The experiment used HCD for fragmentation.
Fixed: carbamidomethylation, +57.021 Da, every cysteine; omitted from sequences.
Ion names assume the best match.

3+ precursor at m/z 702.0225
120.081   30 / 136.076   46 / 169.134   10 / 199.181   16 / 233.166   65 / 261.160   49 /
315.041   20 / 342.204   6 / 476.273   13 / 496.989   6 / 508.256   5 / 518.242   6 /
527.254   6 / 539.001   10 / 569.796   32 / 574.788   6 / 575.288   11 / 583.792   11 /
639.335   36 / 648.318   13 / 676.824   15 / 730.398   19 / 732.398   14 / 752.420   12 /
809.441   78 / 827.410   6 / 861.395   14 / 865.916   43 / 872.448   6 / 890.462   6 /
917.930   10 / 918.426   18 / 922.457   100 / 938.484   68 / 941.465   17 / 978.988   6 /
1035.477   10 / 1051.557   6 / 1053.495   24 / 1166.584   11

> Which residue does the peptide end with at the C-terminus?
Lysine [K].

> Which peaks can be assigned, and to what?
120.08 Imm-F, 136.08 Imm-Y, 233.17 a2, 261.16 b2, 476.27 y4, 518.24 b9-H2O²⁺, 527.25 b9²⁺, 574.79 b10-H2O²⁺, 583.79 b10²⁺, 639.34 y5, 648.32 b11²⁺, 676.82 b12²⁺, 752.42 y6, 809.44 y7, 865.92 y15²⁺, 922.46 y16²⁺, 938.48 y8, 978.99 y17²⁺, 1035.48 b9-H2O, 1051.56 y9, 1053.50 b9, 1166.58 b10

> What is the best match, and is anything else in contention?
FLLSM(+15.99)KDDSIEGIYDTLK
Match confidence: firm

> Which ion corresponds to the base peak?
At m/z 922.457 the ion is y16²⁺, which denotes the last 16 residues (LSMKDDSIEGIYDTLK), charge 2+.

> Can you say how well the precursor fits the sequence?
Error +0.5 ppm vs. calculated m/z 702.0221.